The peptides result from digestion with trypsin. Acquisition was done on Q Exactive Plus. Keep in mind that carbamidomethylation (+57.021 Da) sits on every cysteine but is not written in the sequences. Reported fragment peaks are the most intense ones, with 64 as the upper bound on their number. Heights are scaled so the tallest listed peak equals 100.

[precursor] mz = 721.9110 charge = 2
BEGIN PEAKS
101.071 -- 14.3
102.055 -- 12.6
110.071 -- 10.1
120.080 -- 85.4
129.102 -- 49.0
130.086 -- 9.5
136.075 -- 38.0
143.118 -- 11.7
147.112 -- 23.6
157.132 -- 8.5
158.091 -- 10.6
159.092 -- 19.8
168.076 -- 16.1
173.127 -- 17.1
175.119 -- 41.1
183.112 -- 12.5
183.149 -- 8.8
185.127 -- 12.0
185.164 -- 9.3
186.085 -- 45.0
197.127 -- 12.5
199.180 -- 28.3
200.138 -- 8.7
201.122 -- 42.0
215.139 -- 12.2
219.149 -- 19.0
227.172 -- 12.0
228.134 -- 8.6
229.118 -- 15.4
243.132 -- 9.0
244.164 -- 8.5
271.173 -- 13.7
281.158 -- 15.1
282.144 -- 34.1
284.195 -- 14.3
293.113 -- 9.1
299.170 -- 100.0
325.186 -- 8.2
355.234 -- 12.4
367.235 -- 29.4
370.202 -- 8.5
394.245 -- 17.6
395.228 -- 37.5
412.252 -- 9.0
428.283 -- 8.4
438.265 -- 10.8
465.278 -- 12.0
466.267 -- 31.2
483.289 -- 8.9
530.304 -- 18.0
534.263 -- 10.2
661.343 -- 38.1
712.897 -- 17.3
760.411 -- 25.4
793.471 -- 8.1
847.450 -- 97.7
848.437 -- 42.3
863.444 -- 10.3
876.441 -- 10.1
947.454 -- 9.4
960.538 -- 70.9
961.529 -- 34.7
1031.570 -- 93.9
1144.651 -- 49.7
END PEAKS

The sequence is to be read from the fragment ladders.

Precursor m/z 721.9110 at 2+ works out to 1441.807 Da neutral mass.

Series: y; read from: C-terminus; start: water plus a proton (19.018):
y1 175.119: +156.101 = R
y(n) 530.304: +355.185 = a gap, left open
y(n) 661.343: +131.039 = M
y(n) 760.411: +99.068 = V
y(n) 847.450: +87.039 = S
y(n) 960.538: +113.088 = L/I
y(n) 1031.570: +71.032 = A
y(n) 1144.651: +113.081 = L/I
From the last y ion up to MH+: 298.16 = a gap, left open

Take a proton (1.007) as the start and read the b series from the N-terminus:
b2 186.085: +185.078 = possibly A + N, or G + Q (order not shown)
b3 299.170: +113.085 = L/I
b4 412.252: +113.082 = L/I
b5 483.289: +71.037 = A

Combined: <185.078>LLALSVM<355.185>R. These steps give only the mass of each gap. Each L may be isoleucine.

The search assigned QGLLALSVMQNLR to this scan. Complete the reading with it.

QG weighs 185.080, for the gap of 185.078.
QNL weighs 355.186, for the gap of 355.185.
Total: 1441.808 Da calculated, 1441.807 Da from the precursor.

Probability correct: 99%
Annotation:
101.071,a1
157.132,int(LA-CO)
158.091,a2
168.076,b2-H2O
173.127,int(LS-CO)
175.119,y1
183.112,int(LS-H2O)
185.127,int(LA)
186.085,b2
200.138,int(NL-CO)
201.122,int(LS)
228.134,int(NL)
271.173,a3
281.158,b3-H2O
282.144,b3-NH3
284.195,int(GLL)
299.170,b3
355.234,int(GLLA)
394.245,b4-H2O
395.228,b4-NH3
412.252,b4
465.278,b5-H2O
466.267,b5-NH3
483.289,b5
530.304,y4
661.343,y5
712.897,precursor-H2O^2
760.411,y6
847.450,y7
960.538,y8
1031.570,y9
1144.651,y10